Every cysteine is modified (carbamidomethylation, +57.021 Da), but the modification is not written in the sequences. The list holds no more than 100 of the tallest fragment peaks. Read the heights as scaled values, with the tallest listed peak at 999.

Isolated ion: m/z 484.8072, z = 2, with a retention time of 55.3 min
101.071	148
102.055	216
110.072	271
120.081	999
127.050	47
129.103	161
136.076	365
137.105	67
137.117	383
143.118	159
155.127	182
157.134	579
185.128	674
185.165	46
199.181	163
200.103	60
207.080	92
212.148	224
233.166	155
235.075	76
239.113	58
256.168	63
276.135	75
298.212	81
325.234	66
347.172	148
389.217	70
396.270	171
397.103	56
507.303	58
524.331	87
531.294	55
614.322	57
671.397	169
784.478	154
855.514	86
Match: LALFQAIGK[Label:13C(6)15N(2)]
Confidence in the match: very high, 99%
Mods: a heavy SILAC label on K9 | Calculated monoisotopic mass: 967.5946 Da | Precursor error: +5.4 ppm | Share of listed intensity explained: 68% | Bonds covered: 8 of 8 | Observed mass: 967.600 Da | Order taken from the database: none
Labelled peaks: [(101.071, "imm(Q)"), (120.081, "imm(F)"), (137.117, "y1-18"), (155.127, "y1"), (157.134, "a2"), (185.128, "b2"), (200.103, "int QA"), (212.148, "y2"), (276.135, "int FQ"), (298.212, "b3"), (325.234, "y3"), (347.172, "int FQA"), (389.217, "int LFQ"), (396.270, "y4"), (507.303, "y5-17"), (524.331, "y5"), (671.397, "y6"), (784.478, "y7"), (855.514, "y8")]

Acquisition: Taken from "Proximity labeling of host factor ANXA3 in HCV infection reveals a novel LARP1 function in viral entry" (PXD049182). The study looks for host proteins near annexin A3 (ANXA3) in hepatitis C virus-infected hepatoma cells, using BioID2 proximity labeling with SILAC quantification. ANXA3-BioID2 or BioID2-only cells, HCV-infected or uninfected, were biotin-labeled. Sample details: organism: Homo sapiens; hepatitis C virus; strain: Huh7.5; material: cell lysate streptavidin pull-down; extract: biotinylated proteins, streptavidin enrichment, in-gel trypsin digest. For digestion, trypsin was used. Run on Q Exactive, fragmented with HCD.